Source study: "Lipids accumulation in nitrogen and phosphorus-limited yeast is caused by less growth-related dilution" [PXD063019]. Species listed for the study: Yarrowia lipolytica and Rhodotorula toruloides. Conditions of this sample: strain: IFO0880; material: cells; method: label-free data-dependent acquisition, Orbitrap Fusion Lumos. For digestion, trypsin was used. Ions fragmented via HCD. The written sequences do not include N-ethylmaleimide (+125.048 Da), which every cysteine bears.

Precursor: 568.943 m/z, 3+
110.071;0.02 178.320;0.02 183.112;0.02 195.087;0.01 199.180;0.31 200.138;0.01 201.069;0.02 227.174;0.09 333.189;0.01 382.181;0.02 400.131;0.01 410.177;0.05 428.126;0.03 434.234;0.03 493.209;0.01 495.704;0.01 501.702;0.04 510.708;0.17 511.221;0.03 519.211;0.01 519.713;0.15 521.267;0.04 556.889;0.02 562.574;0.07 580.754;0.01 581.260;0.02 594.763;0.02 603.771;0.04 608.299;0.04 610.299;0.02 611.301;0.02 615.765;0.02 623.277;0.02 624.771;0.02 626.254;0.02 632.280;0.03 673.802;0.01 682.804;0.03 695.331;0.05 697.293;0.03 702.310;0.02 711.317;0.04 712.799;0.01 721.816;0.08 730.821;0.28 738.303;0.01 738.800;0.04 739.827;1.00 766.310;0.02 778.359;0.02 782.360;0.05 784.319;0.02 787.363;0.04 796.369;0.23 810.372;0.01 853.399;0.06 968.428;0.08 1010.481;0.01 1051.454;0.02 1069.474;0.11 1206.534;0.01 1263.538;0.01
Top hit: LLGGTGHTDASSSSTTGR
How sure: high, 99%
Mods: none; Chemical formula: C67H113N23O29; Share of listed intensity explained: 72%; Bonds covered: 15 of 17; Measured neutral mass: 1703.807 Da; Order not fixed by the main ion series: T16-R18
Fragment matches:
110.07	imm(H)
195.09	int. GH
199.18	a2
227.17	b2
333.19	y3
434.23	y4
521.27	y5
594.76	y12-H2O 2+
603.77	y12 2+
608.30	y6
623.28	y13-H2O 2+
632.28	y13 2+
673.80	y14-H2O 2+
682.80	y14 2+
695.33	y7
702.31	y15-H2O 2+
711.32	y15 2+
730.82	y16-H2O 2+
739.83	y16 2+
782.36	y8
787.36	y17-H2O 2+
796.37	y17 2+
853.40	y9
968.43	y10
1010.48	b11
1051.45	y11-H2O
1069.47	y11
1206.53	y12